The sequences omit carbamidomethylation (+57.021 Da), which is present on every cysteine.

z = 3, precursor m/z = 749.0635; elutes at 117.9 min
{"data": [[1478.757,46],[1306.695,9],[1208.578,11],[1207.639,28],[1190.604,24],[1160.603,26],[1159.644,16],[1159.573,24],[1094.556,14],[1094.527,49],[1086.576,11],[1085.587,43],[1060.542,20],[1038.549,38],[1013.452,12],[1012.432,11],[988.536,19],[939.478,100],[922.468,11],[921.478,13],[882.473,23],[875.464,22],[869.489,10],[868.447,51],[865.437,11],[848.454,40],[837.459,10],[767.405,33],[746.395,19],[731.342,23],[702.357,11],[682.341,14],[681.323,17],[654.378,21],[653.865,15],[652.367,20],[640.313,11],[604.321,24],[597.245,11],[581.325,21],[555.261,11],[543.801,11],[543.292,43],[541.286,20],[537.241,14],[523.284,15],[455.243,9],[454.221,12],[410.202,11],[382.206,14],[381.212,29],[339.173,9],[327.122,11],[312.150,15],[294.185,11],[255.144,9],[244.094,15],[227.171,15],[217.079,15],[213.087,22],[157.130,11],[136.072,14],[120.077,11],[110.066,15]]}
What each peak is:
157.130 → a2
213.087 → PD internal
244.094 → GAD internal
294.185 → y2
381.212 → y3
410.202 → b5-H2O
523.284 → b6-H2O
581.325 → y5
652.367 → y6
654.378 → b7
767.405 → y7
865.437 → b9-NH3
868.447 → y8
882.473 → b9
921.478 → y9-H2O
922.468 → y9-NH3
939.478 → y9
1038.549 → y10
1094.556 → b11
1190.604 → b12-NH3
1207.639 → b12
1306.695 → b13
1478.757 → b15
Top candidate: AIGADLLNNPDLVATDATVSFK (confidence 0.99)
Chemical formula: C99H161N25O34 | Theoretical neutral mass: 2244.1638 Da | Mass error: +2.2 ppm | Intensity explained: 45% | Observed mass: 2244.169 Da

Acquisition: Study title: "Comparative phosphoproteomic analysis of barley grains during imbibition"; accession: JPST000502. Sample conditions: organism: Hordeum vulgare; strain: Golden Promise; material: embryo; extract: phosphopeptide enrichment (HAMMOC, titania). The peptides come from proteins digested with trypsin. Acquired on TripleTOF 5600.